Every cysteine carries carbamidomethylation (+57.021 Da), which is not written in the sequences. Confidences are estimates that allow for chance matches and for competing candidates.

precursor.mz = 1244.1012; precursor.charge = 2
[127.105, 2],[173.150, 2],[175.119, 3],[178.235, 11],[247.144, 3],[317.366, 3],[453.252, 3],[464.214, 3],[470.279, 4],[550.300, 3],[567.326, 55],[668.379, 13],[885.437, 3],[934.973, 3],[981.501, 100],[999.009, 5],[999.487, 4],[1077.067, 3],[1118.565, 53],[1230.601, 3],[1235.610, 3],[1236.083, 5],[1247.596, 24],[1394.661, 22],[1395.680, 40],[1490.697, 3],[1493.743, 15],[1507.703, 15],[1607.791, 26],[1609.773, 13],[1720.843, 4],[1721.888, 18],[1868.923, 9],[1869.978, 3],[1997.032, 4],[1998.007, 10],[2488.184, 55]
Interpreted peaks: y1 at 175.119; y4 at 470.279; y5 at 567.326; y6 at 668.379; y9 at 981.501; y10 at 1118.565; y11 at 1247.596; y12 at 1394.661; y13 at 1493.743; y14 at 1607.791; y15 at 1720.843; y4-NH3 at 453.252; y5-NH3 at 550.300; precursor-NH3^2+ at 1235.610; VF internal at 247.144
Proposed peptide: GYDGVGAFLNVFEHPSETPPPTR
ID confidence: 99%
Competing matches: nothing close
Mods: none | Elemental formula: C113H163N29O35 | Calculated mass: 2486.1866 Da | Intensity explained: 60% | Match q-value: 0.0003 | Protein's organism: Trichoplusia ni | Order taken from the database: G1-F8, P15-E17, P20-T22

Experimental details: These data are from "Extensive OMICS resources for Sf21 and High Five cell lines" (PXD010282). The study's record names Spodoptera frugiperda and Trichoplusia ni. Conditions of this sample: strain: High Five; material: cells; extract: tryptic peptides, high pH reversed-phase prefractionated; method: MaxQuant Andromeda peak list, HCD FTMS. The digestion used trypsin. Peaks come from MaxQuant's processed lists, in which most multiply charged fragments are given as 1+.